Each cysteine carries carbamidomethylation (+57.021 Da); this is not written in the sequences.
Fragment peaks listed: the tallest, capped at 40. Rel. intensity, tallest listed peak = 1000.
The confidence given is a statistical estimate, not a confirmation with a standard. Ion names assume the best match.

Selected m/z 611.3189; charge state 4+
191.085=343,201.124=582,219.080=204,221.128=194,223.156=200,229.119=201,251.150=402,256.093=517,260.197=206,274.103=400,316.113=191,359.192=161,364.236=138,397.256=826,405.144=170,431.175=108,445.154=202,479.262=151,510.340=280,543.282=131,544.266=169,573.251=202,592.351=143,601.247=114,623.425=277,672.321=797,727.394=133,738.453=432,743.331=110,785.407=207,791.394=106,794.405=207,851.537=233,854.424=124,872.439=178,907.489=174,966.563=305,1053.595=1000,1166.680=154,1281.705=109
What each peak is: 260.197 y(2); 397.256 y(3); 510.340 y(4); 623.425 y(5); 738.453 y(6); 851.537 y(7); 966.563 y(8); 1053.595 y(9); 1166.680 y(10); 1281.705 y(11); 543.282 b(5); 672.321 b(6); 785.407 b(7); 872.439 b(8); 854.424 b(8)-H2O; 191.085 int SM-CO; 201.124 int IS; 219.080 int SM; 223.156 int IH-CO; 229.119 int DI; 251.150 int IH; 256.093 int GTD-H2O; 274.103 int GTD; 316.113 int EDA; 364.236 int LIH; 405.144 int MGTD; 431.175 int DISD; 445.154 int EDAE; 479.262 int DLIH
Match: VKEDAEISMGTDISDIDLIHIK, probability 99%
Calculated monoisotopic mass: 2441.2360 Da | From protein: Nop domain-containing protein (nol-58, O45012) | Position in protein: 232-253 | Residues whose order the peaks leave open: V1-A5, M9-T11, I21-K22

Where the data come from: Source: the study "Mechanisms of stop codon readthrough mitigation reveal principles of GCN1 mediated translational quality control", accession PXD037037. Organisms in this study: Caenorhabditis elegans and Homo sapiens. The peptides result from digestion with trypsin. Mass spectrometer: Q Exactive HF. Fragmentation method: HCD.